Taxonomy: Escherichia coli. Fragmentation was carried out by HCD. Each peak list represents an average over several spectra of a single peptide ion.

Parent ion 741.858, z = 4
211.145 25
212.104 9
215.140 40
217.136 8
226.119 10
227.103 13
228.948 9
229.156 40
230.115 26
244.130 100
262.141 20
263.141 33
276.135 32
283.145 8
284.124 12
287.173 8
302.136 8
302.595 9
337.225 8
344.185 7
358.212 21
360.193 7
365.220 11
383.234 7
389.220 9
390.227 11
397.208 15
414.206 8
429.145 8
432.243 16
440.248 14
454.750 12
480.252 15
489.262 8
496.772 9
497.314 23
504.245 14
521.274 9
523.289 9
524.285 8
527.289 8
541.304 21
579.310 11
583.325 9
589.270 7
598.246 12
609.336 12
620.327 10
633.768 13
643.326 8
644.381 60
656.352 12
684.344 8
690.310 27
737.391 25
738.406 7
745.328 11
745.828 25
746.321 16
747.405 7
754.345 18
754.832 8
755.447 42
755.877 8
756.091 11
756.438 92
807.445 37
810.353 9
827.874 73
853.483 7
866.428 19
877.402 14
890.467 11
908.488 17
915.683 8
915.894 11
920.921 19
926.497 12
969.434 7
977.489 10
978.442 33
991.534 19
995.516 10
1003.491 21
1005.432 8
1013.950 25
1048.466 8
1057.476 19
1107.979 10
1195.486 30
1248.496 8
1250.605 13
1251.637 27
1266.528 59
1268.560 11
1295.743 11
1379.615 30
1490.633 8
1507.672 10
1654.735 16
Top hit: TGKPIFYTSADSVFQIAC[Dioxidation]HEGTFGLDK - 99%
PTMs: dioxidation on C18 | Calculated mass: 2963.4011 Da | Matched intensity: 28% | Bond coverage: 13 of 26
Fragment assignments: y(2) = 262.14 | y(4) = 432.24 | y(5) = 579.31 | y(7) = 737.39 | y(8) = 866.43 | y(9) = 1003.49 | b(3) = 287.17 | b(5) = 497.31 | b(6) = 644.38 | b(7) = 807.45 | b(8) = 908.49 | b(8)^2 = 454.75 | b(9) = 995.52 | b(13)^2 = 684.34 | y(2)-H2O = 244.13 | y(7)-H2O^2 = 360.19 | b(8)-H2O = 890.47 | b(9)-H2O^2 = 489.26 | b(12)-H2O = 1250.61 | DSV-H2O internal = 284.12 | DSV internal = 302.14 | PIF internal = 358.21 | FQI internal = 389.22 | PIFY internal = 521.27 | y(7) iso1 = 738.41